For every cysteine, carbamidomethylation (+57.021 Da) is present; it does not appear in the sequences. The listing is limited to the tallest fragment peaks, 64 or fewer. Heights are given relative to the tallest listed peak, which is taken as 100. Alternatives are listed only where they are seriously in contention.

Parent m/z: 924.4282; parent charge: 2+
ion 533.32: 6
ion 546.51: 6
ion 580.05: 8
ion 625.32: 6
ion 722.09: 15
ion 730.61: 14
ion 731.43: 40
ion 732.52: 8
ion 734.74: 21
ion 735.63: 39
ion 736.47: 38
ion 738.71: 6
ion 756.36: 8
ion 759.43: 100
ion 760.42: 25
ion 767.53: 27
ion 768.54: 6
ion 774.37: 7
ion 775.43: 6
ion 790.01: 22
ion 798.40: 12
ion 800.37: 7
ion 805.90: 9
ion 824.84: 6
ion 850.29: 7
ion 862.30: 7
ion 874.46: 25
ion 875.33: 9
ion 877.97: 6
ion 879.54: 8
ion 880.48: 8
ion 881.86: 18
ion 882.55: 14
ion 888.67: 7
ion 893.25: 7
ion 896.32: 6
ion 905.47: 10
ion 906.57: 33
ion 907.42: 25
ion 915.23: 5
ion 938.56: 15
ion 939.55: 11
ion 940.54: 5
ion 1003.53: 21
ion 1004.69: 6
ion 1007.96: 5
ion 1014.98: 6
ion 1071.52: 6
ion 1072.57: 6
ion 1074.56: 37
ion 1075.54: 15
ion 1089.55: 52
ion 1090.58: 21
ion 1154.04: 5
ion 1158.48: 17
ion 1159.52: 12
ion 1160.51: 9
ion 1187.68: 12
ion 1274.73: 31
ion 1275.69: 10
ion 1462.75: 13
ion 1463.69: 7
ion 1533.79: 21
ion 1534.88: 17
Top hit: WQAGMSIAEDPEEEKK (prob. 99%)
Modified residues: none | Formula: C79H122N20O29S | Monoisotopic mass: 1846.8407 Da | From protein: MI domain-containing protein (CHLRE_17g696250v5, A0A2K3CNL9) | Protein positions: 1100-1115 | Protein's organism: Chlamydomonas reinhardtii | Stretches of unproven order: W1-Q2, G4-M5, P11-E12, E13-K16
Fragment ions: 533.32 y4; 756.36 b7-H2O; 759.43 y6; 760.42 y6 iso1; 767.53 y14++; 774.37 b7; 874.46 y7; 875.33 y7 iso1; 1003.53 y8; 1004.69 y8 iso1; 1071.52 b10-H2O; 1074.56 y9; 1075.54 y9 iso1; 1089.55 b10; 1090.58 b10 iso1; 1187.68 y10; 1274.73 y11; 1275.69 y11 iso1; 1462.75 y13; 1463.69 y13 iso1; 1533.79 y14; 1534.88 y14 iso1

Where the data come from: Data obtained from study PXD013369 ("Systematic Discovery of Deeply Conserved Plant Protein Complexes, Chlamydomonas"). The sample material stems from Chlamydomonas reinhardtii. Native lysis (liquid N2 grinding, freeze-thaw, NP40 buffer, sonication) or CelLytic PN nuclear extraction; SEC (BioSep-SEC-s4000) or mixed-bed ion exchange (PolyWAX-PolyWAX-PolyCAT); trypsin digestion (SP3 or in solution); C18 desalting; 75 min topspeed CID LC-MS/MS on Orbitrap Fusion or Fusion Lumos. The sample: run type: fraction series; strain: UTEX 2337 (cell wall-less); material: whole cells; extract: nuclear extract (CelLytic PN kit); method: size exclusion fractionation (BioSep-SEC-s4000), Orbitrap Fusion; fraction: 27. The proteins underwent trypsin digestion. Fragment tolerance: 0.5 m/z.